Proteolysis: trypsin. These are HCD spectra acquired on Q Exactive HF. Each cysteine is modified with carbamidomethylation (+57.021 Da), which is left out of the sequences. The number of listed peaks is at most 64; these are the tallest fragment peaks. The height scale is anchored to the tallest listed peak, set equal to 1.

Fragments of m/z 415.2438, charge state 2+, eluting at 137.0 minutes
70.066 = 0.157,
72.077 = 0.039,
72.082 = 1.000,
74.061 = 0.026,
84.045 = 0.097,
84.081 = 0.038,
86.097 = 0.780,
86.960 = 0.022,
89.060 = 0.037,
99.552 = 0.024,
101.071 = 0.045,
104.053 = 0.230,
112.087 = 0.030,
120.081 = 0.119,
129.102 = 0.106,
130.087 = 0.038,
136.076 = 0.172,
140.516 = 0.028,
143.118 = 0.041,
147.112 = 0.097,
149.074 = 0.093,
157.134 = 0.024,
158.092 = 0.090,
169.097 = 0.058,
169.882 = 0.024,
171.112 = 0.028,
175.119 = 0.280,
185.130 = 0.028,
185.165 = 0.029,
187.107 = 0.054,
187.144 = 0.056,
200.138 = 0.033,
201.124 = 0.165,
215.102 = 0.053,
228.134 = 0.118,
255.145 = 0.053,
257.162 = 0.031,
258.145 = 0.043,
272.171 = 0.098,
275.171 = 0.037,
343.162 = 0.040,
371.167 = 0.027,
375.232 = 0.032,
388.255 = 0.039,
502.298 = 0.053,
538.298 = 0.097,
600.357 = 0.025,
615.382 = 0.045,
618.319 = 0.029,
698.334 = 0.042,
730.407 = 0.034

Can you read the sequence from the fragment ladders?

At charge 2+, a precursor m/z of 415.2438 gives a neutral mass of 828.473 Da.

y series, read from the C-terminus, starting from water plus a proton (19.018):
y1 147.112: +128.094 = K
y2 275.171: +128.059 = Q
y3 388.255: +113.084 = L/I
y4 502.298: +114.043 = N
y5 615.382: +113.084 = L/I
y6 730.407: +115.025 = D
Spacing between the final y ion and MH+: 99.07 = V

The matching peptide is VDINLQK; 828.471 Da is its calculated mass. The ladders do not distinguish L from I.

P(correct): 99%
Ion assignments: y1 +K at 147.112; y2 +Q at 275.171; y3 +L at 388.255; y4 +N at 502.298; y5 +I at 615.382; y6 +D at 730.407; b2 +VD at 215.102; y1-H2O at 129.102; y1-NH3 at 130.087; y2-H2O at 257.162; y2-NH3 at 258.145; a2 at 187.107; internal IN-CO at 200.138; internal IN at 228.134; internal DIN at 343.162; V immonium at 72.082; Q-NH3 immonium at 84.045; K-NH3 immonium at 84.081; L/I immonium at 86.097; Q immonium at 101.071